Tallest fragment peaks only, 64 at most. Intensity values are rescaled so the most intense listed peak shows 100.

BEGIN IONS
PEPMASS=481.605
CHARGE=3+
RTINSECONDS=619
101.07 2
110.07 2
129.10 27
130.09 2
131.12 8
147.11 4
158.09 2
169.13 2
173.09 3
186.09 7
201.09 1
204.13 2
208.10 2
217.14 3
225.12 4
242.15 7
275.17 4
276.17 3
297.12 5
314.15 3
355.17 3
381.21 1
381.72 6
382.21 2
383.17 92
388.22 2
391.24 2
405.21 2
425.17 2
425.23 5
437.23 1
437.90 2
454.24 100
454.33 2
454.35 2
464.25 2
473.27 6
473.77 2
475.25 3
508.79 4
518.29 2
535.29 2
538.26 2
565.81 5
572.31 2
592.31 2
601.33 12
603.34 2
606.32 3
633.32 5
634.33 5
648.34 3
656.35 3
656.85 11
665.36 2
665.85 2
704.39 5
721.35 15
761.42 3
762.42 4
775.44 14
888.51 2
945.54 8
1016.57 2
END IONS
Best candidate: IQANAGIATKAEAGK, 99%
Modifications: none | Chemical formula: C61H107N19O21 | Monoisotopic mass: 1441.7889 Da | Bonds covered: 13 of 14 | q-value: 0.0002 | Protein match: HU family DNA-binding protein (C3Y92_04360, A0A4P6HI84) | Protein positions: 10-24 | Measured neutral mass: 1441.793 Da | Residues whose order the peaks leave open: A11-E12
What each peak is: immonium Q at 101.07 | y1-H2O at 129.10 | y1-NH3 at 130.09 | y1 at 147.11 | y2 at 204.13 | b2-NH3 at 225.12 | b2 at 242.15 | y3 at 275.17 | internal QAN at 314.15 | y8(2+) at 388.22 | y10(2+) at 473.27 | y5 at 475.25 | y11(2+) at 508.79 | b6-NH3 at 538.26 | y12(2+) at 565.81 | y13(2+) at 601.33 | y6 at 603.34 | y14-H2O(2+) at 656.35 | y14-NH3(2+) at 656.85 | y14(2+) at 665.36 | y7 at 704.39 | y8 at 775.44 | y9 at 888.51 | y10 at 945.54 | y11 at 1016.57

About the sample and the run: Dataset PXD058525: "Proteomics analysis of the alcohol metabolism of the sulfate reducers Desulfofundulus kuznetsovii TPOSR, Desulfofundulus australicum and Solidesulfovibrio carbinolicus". Sample details: material: cells; genotype: wild type; treatment: electron donor: ethanol; dose: 20 mM; medium: sulfate basal medium with cobalt and vitamin B12; time: mid-exponential phase. Digest: trypsin. Instrument and fragmentation method: Orbitrap Exploris 480, HCD.